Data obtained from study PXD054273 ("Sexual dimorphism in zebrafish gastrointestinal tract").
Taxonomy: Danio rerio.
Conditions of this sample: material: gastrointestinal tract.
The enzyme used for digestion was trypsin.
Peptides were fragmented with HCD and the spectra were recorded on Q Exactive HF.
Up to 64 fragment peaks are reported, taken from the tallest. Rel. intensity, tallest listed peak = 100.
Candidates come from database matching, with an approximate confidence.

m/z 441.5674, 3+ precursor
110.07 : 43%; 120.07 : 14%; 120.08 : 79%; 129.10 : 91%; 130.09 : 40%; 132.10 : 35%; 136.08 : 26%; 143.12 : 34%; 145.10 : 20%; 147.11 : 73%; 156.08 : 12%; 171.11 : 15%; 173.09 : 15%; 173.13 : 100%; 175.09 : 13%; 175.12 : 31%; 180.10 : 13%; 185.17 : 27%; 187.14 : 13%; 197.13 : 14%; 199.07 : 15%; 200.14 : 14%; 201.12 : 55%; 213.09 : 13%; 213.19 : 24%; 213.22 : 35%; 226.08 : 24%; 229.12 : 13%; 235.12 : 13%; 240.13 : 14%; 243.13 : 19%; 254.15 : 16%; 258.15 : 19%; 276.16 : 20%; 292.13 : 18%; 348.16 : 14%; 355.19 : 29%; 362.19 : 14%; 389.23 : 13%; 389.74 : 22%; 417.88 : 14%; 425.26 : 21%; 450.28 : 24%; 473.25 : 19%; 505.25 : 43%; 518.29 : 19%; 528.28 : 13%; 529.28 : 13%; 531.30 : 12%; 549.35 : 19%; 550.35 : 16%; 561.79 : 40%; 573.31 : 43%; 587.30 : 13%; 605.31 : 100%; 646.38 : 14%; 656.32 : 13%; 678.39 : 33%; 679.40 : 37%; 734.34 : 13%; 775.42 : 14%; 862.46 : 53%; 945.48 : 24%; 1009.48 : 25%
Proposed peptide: ISLM(ox)SEKLEEK (0.99)
Mods: oxidation on M4
Formula: C56H99N13O21S
Monoisotopic mass: 1321.6799 Da
Precursor error: +0.3 ppm
Share of listed intensity explained: 45%
Backbone bonds with an ion: 9 of 10
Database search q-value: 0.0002
Precursor neutral mass: 1321.680 Da
Explained peaks: 173.13 a2; 605.31 y10²⁺; 129.10 y1-H2O; 147.11 y1; 201.12 b2; 862.46 y7; 505.25 y8²⁺; 573.31 y10-CH4SO²⁺; 561.79 y9²⁺; 130.09 y1-NH3; 1009.48 y8; 276.16 y2; 473.25 y8-CH4SO²⁺; 258.15 y2-H2O; 518.29 y4; 646.38 y5; 348.16 internal SLM(ox); 775.42 y6